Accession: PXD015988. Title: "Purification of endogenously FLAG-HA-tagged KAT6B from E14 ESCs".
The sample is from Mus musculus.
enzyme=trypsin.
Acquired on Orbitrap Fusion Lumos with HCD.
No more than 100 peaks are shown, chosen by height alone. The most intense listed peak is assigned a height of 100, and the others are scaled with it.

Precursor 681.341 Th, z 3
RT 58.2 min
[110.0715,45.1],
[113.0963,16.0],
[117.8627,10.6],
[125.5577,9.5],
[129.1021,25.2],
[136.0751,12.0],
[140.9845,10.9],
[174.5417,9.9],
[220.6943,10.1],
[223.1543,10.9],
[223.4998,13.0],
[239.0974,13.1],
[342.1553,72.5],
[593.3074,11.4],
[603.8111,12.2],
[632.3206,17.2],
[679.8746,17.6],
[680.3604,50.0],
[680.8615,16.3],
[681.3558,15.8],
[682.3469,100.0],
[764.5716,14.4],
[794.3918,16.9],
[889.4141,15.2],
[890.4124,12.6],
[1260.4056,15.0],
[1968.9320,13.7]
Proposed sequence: FGHIPSKGETVQEIC(+57.02)SPR
Confidence in the match: tentative, 60%
Neutral mass: 2041.001 Da
Fragment ions: 342.16 b_3, 110.07 H immonium, 632.32 y_5, 794.39 y_14^2, 889.41 y_7, 890.41 y_7 isotope